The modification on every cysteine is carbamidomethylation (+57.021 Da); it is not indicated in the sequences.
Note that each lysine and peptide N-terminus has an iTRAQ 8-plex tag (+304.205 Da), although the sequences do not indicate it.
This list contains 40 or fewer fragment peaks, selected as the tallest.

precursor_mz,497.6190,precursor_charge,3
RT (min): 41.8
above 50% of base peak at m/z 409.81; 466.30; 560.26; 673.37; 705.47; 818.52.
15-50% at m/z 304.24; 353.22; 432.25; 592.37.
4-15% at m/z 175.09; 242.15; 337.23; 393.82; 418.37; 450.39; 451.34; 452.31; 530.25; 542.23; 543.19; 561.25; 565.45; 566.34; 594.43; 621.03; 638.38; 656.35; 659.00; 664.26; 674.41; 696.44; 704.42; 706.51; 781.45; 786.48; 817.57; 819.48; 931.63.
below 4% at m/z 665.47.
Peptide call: GTELLLQQER
Match confidence: secure
Mods: only the fixed ones; Theoretical neutral mass: 1489.8407 Da; Precursor error: -3.7 ppm; Backbone bonds with an ion: 8 of 9; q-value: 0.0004; Observed mass: 1489.835 Da
Peak annotations: 560.26: y4, 818.52: b5, 409.81: b5++, 673.37: y5, 705.47: b4, 466.30: b6++, 432.25: y3, 592.37: b3, 304.24: y2, 353.22: b4++, 337.23: y5++, 659.00: b9++, 786.48: y6, 594.43: b8++, 931.63: b6, 393.82: y6++, 543.19: y4-NH3, 674.41: y5 13C, 561.25: y4 13C, 175.09: y1, 656.35: y5-NH3, 542.23: y4-H2O, 565.45: y9++, 706.51: b4 13C, 819.48: b5 13C, 450.39: y7++

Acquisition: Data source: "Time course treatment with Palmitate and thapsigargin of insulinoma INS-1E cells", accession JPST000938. Derived from Rattus rattus. Protease used: trypsin. Tandem mass spectra were obtained on LTQ Orbitrap Velos by means of CID fragmentation. The fragment scans are low resolution (about ±0.5 m/z).